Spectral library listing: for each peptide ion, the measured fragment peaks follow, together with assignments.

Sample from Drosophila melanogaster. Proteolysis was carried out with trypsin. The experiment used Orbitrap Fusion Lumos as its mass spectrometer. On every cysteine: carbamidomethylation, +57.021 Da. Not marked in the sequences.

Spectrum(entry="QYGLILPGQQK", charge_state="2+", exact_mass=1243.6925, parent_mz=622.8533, mass_to_charge=[120.080, 136.075, 175.118, 201.122, 244.091, 247.105, 264.133, 265.128, 274.116, 275.169, 282.182, 292.129, 315.173, 322.336, 349.145, 417.215, 445.206, 468.226, 540.277, 557.304, 585.238, 634.277, 670.389, 719.374, 747.345, 783.473, 788.374, 790.420, 839.509, 848.395, 903.495, 904.421, 927.471, 945.439, 951.462, 953.563, 954.581, 1116.605, 1226.677, 1243.653], abundance=[2, 2, 2, 3, 6, 5, 8, 3, 2, 3, 5, 3, 4, 3, 3, 12, 9, 3, 4, 57, 8, 3, 28, 8, 5, 12, 4, 10, 6, 6, 10, 7, 4, 100, 23, 18, 6, 6, 39, 27], ann=["", "imm(Y)", "", "", "", "", "a2", "", "b2-H2O", "y2", "", "b2", "", "", "b3", "", "b4-NH3", "", "y5-NH3", "y5", "", "", "y6", "", "", "y7", "", "", "", "", "", "", "", "", "", "y9", "", "", "", ""])
Assignment confidence: 99%

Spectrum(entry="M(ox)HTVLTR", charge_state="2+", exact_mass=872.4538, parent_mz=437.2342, mass_to_charge=[100.115, 101.071, 107.674, 110.070, 112.714, 120.080, 127.452, 129.101, 130.084, 136.075, 143.116, 145.037, 147.112, 154.456, 157.133, 169.093, 171.110, 173.127, 175.118, 185.128, 193.107, 201.123, 221.102, 222.108, 227.138, 272.121, 275.146, 276.166, 285.101, 292.399, 353.155, 354.709, 359.204, 363.716, 372.707, 373.700, 375.221, 381.147, 382.712, 387.719, 389.248, 402.209, 428.731, 446.269, 466.239, 488.317, 503.263, 515.295, 518.277, 544.215, 571.352, 574.294, 589.367, 592.290, 599.362, 602.325, 619.348, 632.297, 646.309, 675.352, 690.321, 699.345, 717.352, 718.367, 719.386, 729.326, 761.360, 791.446, 809.449, 855.452, 873.469], abundance=[2, 2, 2, 7, 2, 3, 2, 44, 4, 4, 4, 2, 6, 3, 28, 3, 3, 5, 20, 4, 6, 5, 24, 2, 7, 6, 4, 4, 19, 4, 9, 9, 11, 7, 6, 9, 8, 8, 11, 6, 10, 13, 3, 8, 7, 19, 10, 5, 18, 8, 8, 10, 76, 6, 6, 55, 14, 12, 7, 11, 53, 8, 34, 14, 7, 7, 14, 35, 26, 12, 100], ann=["", "", "", "imm(H)", "", "", "", "", "", "", "", "", "", "", "", "", "", "", "y1", "", "", "", "b2-CH4SO", "", "", "", "", "y2", "b2", "", "", "y6-H2O 2+", "", "y6 2+", "", "", "", "", "", "", "y3", "", "", "", "", "y4", "", "", "", "", "y5-H2O", "", "y5", "", "", "", "", "", "", "", "", "b6", "", "", "", "", "", "", "", "", ""])
Assignment confidence: 99%